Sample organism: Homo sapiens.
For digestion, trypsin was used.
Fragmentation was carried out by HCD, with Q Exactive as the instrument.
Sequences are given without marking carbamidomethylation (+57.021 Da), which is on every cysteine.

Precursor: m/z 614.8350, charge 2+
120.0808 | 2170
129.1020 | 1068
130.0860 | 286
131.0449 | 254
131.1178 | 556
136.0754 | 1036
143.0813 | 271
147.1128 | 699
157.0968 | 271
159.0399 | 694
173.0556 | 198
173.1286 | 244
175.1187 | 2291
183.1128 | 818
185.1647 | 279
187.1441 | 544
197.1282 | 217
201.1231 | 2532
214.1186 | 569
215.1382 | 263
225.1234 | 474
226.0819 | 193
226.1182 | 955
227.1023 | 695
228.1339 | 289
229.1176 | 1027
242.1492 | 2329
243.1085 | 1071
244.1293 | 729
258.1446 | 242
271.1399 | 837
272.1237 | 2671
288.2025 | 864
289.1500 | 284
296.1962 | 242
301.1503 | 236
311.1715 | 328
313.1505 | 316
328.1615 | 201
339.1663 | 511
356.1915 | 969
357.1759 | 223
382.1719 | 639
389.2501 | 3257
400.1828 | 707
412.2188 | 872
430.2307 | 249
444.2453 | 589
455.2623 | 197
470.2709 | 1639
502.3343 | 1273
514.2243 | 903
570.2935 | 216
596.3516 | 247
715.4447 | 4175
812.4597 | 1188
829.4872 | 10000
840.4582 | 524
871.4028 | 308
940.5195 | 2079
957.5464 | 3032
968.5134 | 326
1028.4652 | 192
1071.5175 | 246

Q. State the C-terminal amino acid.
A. That is arginine (R).

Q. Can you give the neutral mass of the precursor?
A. Multiplying (m/z − 1.00728) by 2 gives a neutral mass of 1227.655 Da.

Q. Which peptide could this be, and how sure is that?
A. (carb)-DLQNVNITLR
P(correct): 85%

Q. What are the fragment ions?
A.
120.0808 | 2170 ?
129.1020 | 1068 ?
130.0860 | 286 ?
131.0449 | 254 a1
131.1178 | 556 ?
136.0754 | 1036 ?
143.0813 | 271 ?
147.1128 | 699 ?
157.0968 | 271 ?
159.0399 | 694 b1
173.0556 | 198 ?
173.1286 | 244 ?
175.1187 | 2291 y1
183.1128 | 818 ?
185.1647 | 279 ?
187.1441 | 544 internal IT-CO
197.1282 | 217 internal IT-H2O
201.1231 | 2532 ?
214.1186 | 569 internal NV
215.1382 | 263 internal IT
225.1234 | 474 ?
226.0819 | 193 ?
226.1182 | 955 ?
227.1023 | 695 ?
228.1339 | 289 internal NI
229.1176 | 1027 ?
242.1492 | 2329 internal LQ
243.1085 | 1071 internal QN
244.1293 | 729 a2
258.1446 | 242 ?
271.1399 | 837 ?
272.1237 | 2671 b2
288.2025 | 864 y2
289.1500 | 284 ?
296.1962 | 242 ?
301.1503 | 236 ?
311.1715 | 328 ?
313.1505 | 316 ?
328.1615 | 201 internal NVN
339.1663 | 511 ?
356.1915 | 969 internal LQN
357.1759 | 223 ?
382.1719 | 639 b3-H2O
389.2501 | 3257 y3
400.1828 | 707 b3
412.2188 | 872 ?
430.2307 | 249 ?
444.2453 | 589 ?
455.2623 | 197 internal LQNV
470.2709 | 1639 y8-H2O^2+
502.3343 | 1273 y4
514.2243 | 903 b4
570.2935 | 216 ?
596.3516 | 247 ?
715.4447 | 4175 y6
812.4597 | 1188 y7-NH3
829.4872 | 10000 y7
840.4582 | 524 ?
871.4028 | 308 ?
940.5195 | 2079 y8-NH3
957.5464 | 3032 y8
968.5134 | 326 ?
1028.4652 | 192 ?
1071.5175 | 246 ?

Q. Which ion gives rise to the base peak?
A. Ion y7 is the peak at m/z 829.4872: the last 7 residues (NVNITLR), charge 1+.

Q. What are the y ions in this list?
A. y1, y2, y3, y4, y6, y7 and y8.